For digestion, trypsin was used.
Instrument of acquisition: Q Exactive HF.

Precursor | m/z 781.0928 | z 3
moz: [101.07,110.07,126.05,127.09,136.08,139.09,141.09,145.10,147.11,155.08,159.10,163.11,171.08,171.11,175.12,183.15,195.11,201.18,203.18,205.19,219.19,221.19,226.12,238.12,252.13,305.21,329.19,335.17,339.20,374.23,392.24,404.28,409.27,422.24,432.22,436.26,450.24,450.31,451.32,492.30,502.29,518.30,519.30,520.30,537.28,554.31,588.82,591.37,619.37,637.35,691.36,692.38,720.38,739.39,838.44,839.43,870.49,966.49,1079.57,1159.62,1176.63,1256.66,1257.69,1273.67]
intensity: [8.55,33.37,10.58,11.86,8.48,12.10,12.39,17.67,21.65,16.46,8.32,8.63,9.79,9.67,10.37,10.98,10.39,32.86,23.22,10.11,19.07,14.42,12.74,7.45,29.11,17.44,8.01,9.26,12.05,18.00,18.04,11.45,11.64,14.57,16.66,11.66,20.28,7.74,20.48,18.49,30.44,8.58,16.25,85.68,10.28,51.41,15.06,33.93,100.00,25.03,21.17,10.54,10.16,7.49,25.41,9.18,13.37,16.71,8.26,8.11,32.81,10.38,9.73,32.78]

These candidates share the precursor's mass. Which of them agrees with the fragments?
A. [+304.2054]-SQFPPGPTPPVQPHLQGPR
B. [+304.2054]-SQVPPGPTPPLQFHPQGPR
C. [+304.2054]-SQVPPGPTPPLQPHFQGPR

Selected: B, [+304.2054]-SQVPPGPTPPLQFHPQGPR.

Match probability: 99%
Interpreted peaks:
619.37,b3
520.30,b2
554.31,y5
591.37,a3
110.07,imm H
1176.63,y10
1273.67,y11
502.29,b2-18
252.13,int(PPG)
838.44,y7
637.35,y11^2
691.36,y6
450.24,int(PPGPT)
492.30,a2
392.24,b1
966.49,y8
155.08,int(PG)
588.82,y10^2
422.24,int(QVPP)
870.49,b6
226.12,int(PQ)
339.20,int(PLQ)
127.09,int(PG-28)
436.26,int(PPLQ)
195.11,int(PP)
1256.66,y11-17
175.12,y1
537.28,y5-17
720.38,int(PPLQFH)
101.07,imm Q
1079.57,y9
1159.62,y10-17
329.19,y3